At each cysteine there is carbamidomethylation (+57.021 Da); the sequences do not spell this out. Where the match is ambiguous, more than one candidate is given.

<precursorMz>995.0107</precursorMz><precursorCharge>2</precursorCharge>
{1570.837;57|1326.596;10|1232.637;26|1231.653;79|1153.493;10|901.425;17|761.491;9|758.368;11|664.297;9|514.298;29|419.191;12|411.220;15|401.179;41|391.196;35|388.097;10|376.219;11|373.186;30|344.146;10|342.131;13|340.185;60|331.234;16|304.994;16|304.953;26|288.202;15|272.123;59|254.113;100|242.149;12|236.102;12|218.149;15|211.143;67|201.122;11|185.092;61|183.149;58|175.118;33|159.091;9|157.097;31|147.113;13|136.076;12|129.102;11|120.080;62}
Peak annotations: imm. F 120.080, y1-H2O+ 129.102, y1+ 147.113, a2+ 157.097, internal-PL-CO 183.149, b2+ 185.092, y2-NH3+ 201.122, internal-PL 211.143, y2+ 218.149, b3-H2O+ 254.113, b3+ 272.123, y3+ 331.234, internal-PLE 340.185, internal-PED 342.131, internal-DEV 344.146, a4+ 391.196, b4-H2O+ 401.179, b4+ 419.191, b7+ 758.368, y7+ 761.491, y11+ 1231.653, y14+ 1570.837
Shortlist: {"SPSFPLEPEDEVFLAIAK": "highly likely"}
Mods: none; Chemical formula: C93H141N19O29; Share of listed intensity explained: 73%; Cleavages seen: 8 of 17; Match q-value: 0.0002; Protein match: TBC1 domain family member 7 (Tbc1d7, Q9D0K0); Protein's organism: Mus musculus; Order not fixed by the main ion series: S1-P2, P5-E7, P8-E11, V12-A15

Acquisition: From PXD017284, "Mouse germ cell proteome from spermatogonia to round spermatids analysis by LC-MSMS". The sample comes from Mus musculus. Conditions of this sample: material: male germ cells; fraction: fraction 1. The protease here was trypsin. Tandem mass spectra were obtained on Q Exactive HF by means of HCD fragmentation.